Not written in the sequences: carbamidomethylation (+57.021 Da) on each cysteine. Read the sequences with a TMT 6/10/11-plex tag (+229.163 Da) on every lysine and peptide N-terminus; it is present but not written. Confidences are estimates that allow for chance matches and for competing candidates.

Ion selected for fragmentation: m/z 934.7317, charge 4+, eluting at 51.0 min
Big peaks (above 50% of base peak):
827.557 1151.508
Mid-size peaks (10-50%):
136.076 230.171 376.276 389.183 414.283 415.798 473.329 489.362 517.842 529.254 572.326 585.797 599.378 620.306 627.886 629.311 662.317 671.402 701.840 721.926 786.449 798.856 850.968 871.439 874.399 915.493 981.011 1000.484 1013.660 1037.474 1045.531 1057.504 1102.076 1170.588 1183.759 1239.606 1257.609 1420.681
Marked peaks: {"y2": 473.329, "immonium Y": 136.076, "b4": 572.326, "b9": 1057.504, "y7++": 627.886, "y12++": 915.493, "y11++": 850.968, "y1": 376.276, "y13++": 981.011, "y5++": 517.842, "y14++": 1045.531, "y15++": 1102.076, "b10": 1170.588, "y8++": 671.402, "y9++": 721.926, "b11-H2O": 1239.606, "y10++": 786.449, "b8": 1000.484, "whole tag": 230.171, "b12": 1420.681, "b7": 871.439, "y3++": 415.798, "b11": 1257.609, "y6++": 599.378}
Top hit: PSGTPSDEGISYILEMEEETSGYGFKPK
ID confidence: confident, 99%
Mods: only the fixed ones | Bond coverage: 21 of 27 | Protein match: Fibronectin type III domain containing 3a (Fndc3a, A0A8I6AXU9) | Organism: Rattus norvegicus | Residues whose order the peaks leave open: P1-T4, P5-D7, G24-F25

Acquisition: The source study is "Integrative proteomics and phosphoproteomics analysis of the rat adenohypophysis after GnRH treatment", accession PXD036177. Sample source (organism): Rattus norvegicus. Sample details: material: adenohypophysis; multiplexed conditions: negative control and GnRH (gonadorelin) treated. The protein sample was treated with trypsin for digestion. Fragmentation was carried out by HCD, with Q Exactive HF as the instrument.